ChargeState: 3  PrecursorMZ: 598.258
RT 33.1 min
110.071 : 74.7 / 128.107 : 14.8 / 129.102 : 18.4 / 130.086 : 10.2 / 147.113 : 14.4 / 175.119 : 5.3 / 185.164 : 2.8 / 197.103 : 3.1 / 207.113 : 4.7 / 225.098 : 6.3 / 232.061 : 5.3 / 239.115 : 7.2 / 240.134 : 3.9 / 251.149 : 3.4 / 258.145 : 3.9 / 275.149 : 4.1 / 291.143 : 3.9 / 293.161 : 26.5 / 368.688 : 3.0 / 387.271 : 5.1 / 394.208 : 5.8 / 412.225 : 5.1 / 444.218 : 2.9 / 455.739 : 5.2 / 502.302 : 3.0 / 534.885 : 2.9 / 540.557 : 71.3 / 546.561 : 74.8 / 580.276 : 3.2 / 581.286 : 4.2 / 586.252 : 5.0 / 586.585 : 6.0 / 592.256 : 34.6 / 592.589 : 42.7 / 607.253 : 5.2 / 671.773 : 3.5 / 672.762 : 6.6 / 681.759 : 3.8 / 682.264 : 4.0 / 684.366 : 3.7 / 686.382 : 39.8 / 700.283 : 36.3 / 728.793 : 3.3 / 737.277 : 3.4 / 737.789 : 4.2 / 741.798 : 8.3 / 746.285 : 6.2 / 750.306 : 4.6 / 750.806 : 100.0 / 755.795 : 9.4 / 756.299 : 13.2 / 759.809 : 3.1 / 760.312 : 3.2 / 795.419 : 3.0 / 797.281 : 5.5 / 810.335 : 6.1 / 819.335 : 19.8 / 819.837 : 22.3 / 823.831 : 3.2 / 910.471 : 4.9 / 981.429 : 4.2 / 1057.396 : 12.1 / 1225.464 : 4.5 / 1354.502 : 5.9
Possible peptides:
* [Acetyl]-IHTGERPYGC[Carbamidomethyl]SEC[Carbamidomethyl]GK (90%)
Mods: acetylation on the N-terminus, carbamidomethylation on C10 and carbamidomethylation on C13
Monoisotopic mass: 1791.7669 Da
Bonds covered: 8 of 14
Protein: Zinc finger protein 557 (ZNF557, Q8N988)
Residues: 166-180
Protein's organism: Homo sapiens
Observed mass: 1791.752 Da
Order not shown by the fragments: P7-Y8, G9-G14
Peak identities: 110.071 is Imm-H; 128.107 is a1; 129.102 is y1-H2O; 130.086 is y1-NH3; 147.113 is y1; 275.149 is b2-H2O; 293.161 is b2; 368.688 is b6++; 394.208 is b3; 444.218 is TGER internal; 546.561 is y14+++; 592.256 is prec-H2O+++; 592.589 is prec-NH3+++; 607.253 is y10++; 671.773 is y11++; 700.283 is y12++; 741.798 is y13-H2O++; 750.806 is y13++; 797.281 is y7; 810.335 is y14-H2O++; 819.335 is y14++; 819.837 is y14++ isotope; 823.831 is b14++; 1057.396 is y9

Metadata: The sample comes from Homo sapiens. Protease used: trypsin. Acquired with HCD fragmentation.